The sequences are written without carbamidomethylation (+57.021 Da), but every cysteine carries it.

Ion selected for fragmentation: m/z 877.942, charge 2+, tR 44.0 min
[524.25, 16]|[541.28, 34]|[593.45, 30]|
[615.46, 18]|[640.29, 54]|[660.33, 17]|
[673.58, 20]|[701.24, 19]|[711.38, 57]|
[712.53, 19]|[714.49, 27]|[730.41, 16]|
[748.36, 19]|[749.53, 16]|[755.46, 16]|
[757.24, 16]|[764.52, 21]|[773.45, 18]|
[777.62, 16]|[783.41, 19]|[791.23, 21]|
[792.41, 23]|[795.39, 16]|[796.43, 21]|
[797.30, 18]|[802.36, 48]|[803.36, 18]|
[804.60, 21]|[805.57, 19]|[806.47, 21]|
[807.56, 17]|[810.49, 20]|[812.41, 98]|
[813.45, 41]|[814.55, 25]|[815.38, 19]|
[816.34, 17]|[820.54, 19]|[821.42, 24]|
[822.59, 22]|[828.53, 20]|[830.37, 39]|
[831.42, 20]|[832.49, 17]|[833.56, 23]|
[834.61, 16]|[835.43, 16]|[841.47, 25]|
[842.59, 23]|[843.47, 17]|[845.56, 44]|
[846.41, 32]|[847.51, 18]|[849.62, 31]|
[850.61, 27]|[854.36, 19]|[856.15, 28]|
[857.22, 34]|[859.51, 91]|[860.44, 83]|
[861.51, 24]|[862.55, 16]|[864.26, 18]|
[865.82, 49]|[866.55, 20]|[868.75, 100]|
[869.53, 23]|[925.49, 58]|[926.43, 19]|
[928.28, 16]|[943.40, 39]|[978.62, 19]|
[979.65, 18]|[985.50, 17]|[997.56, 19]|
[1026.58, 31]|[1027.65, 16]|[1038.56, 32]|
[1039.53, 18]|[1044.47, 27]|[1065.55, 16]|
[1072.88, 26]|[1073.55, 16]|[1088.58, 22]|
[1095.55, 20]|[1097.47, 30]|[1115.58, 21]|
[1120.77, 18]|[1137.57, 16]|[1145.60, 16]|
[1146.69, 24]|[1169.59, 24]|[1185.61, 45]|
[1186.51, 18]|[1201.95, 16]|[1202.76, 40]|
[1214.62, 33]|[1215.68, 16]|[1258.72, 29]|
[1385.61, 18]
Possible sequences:
1. VQAASEMLLTAVQEHGA, 0.99
Modified residues: none
Cleavages seen: 10 of 16
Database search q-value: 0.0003
Neutral mass: 1753.869 Da
Termini: one end was not made by the enzyme
Order not fixed by the main ion series: S5-E6, Q13-A17
Fragment ions:
868.75,parent-H2O++
812.41,y8
925.49,y9
711.38,y7
640.29,y6
813.45,y8 M+1
943.40,b9
830.37,b8
541.28,y5
1214.62,b12
1038.56,y10
1044.47,b10
1169.59,y11
1115.58,b11
764.52,y15++
828.53,y16++
831.42,b8 M+1
712.53,y7 M+1
1385.61,y13
1039.53,y10 M+1
795.39,y8-NH3
524.25,y5-NH3
1215.68,b12 M+1

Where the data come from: Peptides were fragmented with CID and the spectra were recorded on Orbitrap Fusion ETD. Fragment tolerance: 0.5 m/z. Sample: chemically synthesised peptides.